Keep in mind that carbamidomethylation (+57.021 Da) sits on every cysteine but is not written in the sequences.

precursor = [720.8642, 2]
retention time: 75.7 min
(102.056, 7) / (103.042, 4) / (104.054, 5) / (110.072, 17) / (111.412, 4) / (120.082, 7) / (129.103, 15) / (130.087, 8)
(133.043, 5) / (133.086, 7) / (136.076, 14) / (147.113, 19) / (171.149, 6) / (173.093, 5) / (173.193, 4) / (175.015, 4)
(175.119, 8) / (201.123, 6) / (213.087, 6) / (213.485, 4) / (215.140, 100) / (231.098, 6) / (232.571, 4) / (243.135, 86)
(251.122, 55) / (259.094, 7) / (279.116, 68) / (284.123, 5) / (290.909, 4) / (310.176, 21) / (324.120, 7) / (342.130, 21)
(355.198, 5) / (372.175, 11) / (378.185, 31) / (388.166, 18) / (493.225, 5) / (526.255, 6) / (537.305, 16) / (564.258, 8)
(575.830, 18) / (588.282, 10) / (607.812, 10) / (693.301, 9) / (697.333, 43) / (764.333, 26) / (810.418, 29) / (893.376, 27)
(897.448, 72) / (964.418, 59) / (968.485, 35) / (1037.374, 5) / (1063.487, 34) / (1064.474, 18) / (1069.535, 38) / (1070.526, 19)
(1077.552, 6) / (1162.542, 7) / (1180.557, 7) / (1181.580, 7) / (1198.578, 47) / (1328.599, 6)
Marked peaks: 147.113 = y1, 310.176 = y2, 537.305 = y4, 697.333 = y5, 810.418 = y6, 897.448 = y7, 968.485 = y8, 1069.535 = y9, 1198.578 = y10, 243.135 = b2, 372.175 = b3, 129.103 = y1-18, 130.087 = y1-17, 1180.557 = y10-18, 526.255 = b5-18, 215.140 = a2, 173.093 = internal TA, 201.123 = internal SL, 213.087 = internal ET-18, 231.098 = internal ET, 259.094 = internal EE, 388.166 = internal LCN, 102.056 = imm(E), 133.043 = imm(C(cam)), 136.076 = imm(Y)
Top hit: IEETASLCNIYK (fairly confident)
Modifications: only the fixed ones | Molecular formula: C62H101N15O22S | Theoretical neutral mass: 1439.6966 Da | Mass error: +11.9 ppm | Bonds covered: 9 of 11 | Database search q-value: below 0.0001 | Protein match: UL16 binding protein 1 (Ulbp1, Q8HWA3) | Protein positions: 28-39 | Organism: Mus musculus | Neutral mass: 1439.714 Da
Probably mixed in: MFVVAEAEAGTCR/2 at m/z 720.84, with 175.119 = y1, 279.116 = b2, 378.185 = b3, 564.258 = y5, 693.301 = y6, 764.333 = y7, 893.376 = y8, 964.418 = y9, 1063.487 = y10

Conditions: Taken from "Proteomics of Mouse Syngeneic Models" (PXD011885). Sample source (organism): Mus musculus. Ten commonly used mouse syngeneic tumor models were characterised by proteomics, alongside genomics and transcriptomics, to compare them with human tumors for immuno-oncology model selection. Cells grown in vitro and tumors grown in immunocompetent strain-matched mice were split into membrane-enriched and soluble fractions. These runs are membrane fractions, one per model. Recorded for this sample: strain: EL4; tumor type: T cell lymphoma; extract: membrane-enriched fraction. The peptides result from digestion with trypsin. The measurements used Q Exactive as the mass spectrometer and HCD for fragmentation.